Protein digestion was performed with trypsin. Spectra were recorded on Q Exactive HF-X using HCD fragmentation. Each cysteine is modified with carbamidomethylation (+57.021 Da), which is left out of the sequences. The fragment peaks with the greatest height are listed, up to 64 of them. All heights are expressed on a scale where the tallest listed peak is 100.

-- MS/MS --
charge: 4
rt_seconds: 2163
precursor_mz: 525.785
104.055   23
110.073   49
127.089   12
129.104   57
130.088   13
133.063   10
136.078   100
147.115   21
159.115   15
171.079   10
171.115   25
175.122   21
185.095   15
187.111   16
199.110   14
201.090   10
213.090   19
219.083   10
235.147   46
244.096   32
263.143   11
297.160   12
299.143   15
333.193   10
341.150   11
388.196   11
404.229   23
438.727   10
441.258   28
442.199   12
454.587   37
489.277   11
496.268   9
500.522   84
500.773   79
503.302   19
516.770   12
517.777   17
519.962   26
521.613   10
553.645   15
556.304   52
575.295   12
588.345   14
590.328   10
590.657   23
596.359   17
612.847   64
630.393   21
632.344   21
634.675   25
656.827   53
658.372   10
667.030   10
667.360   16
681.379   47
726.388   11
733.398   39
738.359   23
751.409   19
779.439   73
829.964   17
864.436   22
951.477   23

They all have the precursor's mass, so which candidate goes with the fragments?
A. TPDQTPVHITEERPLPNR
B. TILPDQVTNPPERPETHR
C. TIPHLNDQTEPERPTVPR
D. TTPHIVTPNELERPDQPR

A (TPDQTPVHITEERPLPNR). b and y ions with a match: 15 for A, 2 for B, 2 for C and 2 for D.

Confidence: 99%
Peak annotations: 110.073 -> Imm-H | 171.115 -> a2 | 175.122 -> y1 | 199.110 -> b2 | 341.150 -> internal PDQ | 441.258 -> y7++ | 442.199 -> b4 | 454.587 -> y11+++ | 500.522 -> y17++++ | 500.773 -> y17++++ isotope | 519.962 -> y13+++ | 553.645 -> y14+++ | 556.304 -> y9++ | 596.359 -> y5 | 612.847 -> y10++ | 634.675 -> y16+++ | 667.030 -> y17+++ | 667.360 -> y17+++ isotope | 681.379 -> y11++ | 779.439 -> y13++ | 829.964 -> y14++